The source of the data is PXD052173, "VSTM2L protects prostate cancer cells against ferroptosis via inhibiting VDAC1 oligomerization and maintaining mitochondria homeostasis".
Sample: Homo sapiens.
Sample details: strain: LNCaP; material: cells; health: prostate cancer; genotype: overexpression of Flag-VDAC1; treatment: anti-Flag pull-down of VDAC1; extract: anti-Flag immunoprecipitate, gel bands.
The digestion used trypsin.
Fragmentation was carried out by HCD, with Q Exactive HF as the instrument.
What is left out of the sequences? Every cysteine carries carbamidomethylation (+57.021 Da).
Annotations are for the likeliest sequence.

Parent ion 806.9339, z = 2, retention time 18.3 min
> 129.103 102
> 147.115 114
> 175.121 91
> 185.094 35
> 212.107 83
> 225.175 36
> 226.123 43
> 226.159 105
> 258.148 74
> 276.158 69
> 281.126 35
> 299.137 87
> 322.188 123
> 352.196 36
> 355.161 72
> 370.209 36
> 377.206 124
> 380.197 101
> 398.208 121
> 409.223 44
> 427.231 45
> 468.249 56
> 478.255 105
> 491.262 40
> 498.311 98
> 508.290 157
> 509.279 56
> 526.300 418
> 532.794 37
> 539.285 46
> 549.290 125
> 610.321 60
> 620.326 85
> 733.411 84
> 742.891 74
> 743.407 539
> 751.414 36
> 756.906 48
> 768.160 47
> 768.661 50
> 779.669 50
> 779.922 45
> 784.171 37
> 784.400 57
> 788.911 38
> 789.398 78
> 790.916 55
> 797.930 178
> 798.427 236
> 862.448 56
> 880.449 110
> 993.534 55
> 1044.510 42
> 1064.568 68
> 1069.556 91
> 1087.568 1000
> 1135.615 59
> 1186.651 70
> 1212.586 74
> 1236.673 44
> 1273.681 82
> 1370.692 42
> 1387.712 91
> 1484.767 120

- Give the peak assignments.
  129.103	y1-H2O
147.115	y1
226.159	b2
258.148	y2-H2O
276.158	y2
281.126	internal-PNS-H2O
299.137	internal-PNS
322.188	b3-H2O
355.161	internal-PQE
377.206	y3
398.208	internal-PNSV
409.223	b4-H2O
427.231	b4
468.249	internal-PQEL
478.255	y4
508.290	b5-H2O
509.279	b5-NH3
526.300	b5
532.794	b10++
539.285	internal-PQELA
549.290	y5
610.321	b12-NH3++
620.326	y6
733.411	y7
742.891	y14++
751.414	b7
797.930	prec-H2O++
798.427	prec-NH3++
862.448	y8
880.449	b8
993.534	b9
1064.568	b10
1069.556	y10-H2O
1087.568	y10
1135.615	b11
1186.651	y11
1236.673	b12
1273.681	y12
1370.692	y13-NH3
1387.712	y13
1484.767	y14

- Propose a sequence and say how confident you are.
  KPNSVPQELAATTEK, very high